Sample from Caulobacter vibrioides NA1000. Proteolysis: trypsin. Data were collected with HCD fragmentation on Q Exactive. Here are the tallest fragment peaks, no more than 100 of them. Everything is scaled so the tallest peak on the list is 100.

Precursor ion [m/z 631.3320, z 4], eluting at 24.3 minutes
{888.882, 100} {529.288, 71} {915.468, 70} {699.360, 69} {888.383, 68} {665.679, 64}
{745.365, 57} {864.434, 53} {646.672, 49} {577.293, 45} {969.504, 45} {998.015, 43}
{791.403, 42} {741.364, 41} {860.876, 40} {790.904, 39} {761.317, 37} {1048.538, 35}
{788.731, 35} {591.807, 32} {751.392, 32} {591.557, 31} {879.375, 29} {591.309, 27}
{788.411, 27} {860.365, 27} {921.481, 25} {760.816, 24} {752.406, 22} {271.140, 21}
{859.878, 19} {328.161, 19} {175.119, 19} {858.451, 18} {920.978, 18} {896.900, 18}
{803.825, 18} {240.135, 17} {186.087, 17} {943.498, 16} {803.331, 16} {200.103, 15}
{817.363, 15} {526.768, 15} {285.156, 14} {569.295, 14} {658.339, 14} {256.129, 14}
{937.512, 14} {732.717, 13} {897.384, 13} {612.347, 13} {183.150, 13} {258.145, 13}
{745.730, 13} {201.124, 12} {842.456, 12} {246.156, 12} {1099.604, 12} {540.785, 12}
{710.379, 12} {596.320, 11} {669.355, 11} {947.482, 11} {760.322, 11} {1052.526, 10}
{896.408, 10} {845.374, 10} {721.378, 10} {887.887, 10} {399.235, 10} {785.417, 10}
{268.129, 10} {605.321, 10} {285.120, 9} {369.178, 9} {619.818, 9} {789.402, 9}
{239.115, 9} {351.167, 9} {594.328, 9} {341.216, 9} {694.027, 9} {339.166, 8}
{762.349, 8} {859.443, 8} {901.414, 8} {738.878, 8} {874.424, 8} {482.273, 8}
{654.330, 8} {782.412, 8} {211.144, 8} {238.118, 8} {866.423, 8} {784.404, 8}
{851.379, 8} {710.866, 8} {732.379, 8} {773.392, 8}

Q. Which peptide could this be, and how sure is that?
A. AAQGVTGPLFVGRDTHGLSEPAWR [good, 90%]

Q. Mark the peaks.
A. 175.119 (y1+) | 529.288 (y4+) | 745.365 (y6+) | 858.451 (y7+) | 915.468 (y8+) | 1052.526 (y9+) | 526.768 (y9++) | 577.293 (y10++) | 741.364 (y13++) | 790.904 (y14++) | 864.434 (y15++) | 920.978 (y16++) | 969.504 (y17++) | 646.672 (y17+++) | 998.015 (y18++) | 665.679 (y18+++) | 1048.538 (y19++) | 699.360 (y19+++) | 732.379 (y20+++) | 751.392 (y21+++) | 271.140 (b3+) | 328.161 (b4+) | 721.378 (b22+++) | 183.150 (internal PL-CO) | 186.087 (internal QG) | 200.103 (internal AQ) | 201.124 (internal VT) | 211.144 (internal PL) | 238.118 (internal TGP-H2O) | 239.115 (internal TH) | 240.135 (internal GVT-H2O) | 256.129 (internal TGP) | 258.145 (internal GVT) | 285.156 (internal QGV) | 732.717 (y20+++ 13C) | 791.403 (y14++ 13C) | 921.481 (y16++ 13C)

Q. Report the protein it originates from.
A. Phosphoglucomutase (CCNA_00083, A0A0H3C2P3), residues 72 to 95.

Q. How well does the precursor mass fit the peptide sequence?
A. That is an error of +6.5 ppm, since the calculated m/z is 631.3279.

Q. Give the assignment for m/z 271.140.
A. m/z 271.140, ion b3+, the first 3 residues (AAQ), charge 1+.

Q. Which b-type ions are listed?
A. b3, b4 and b22.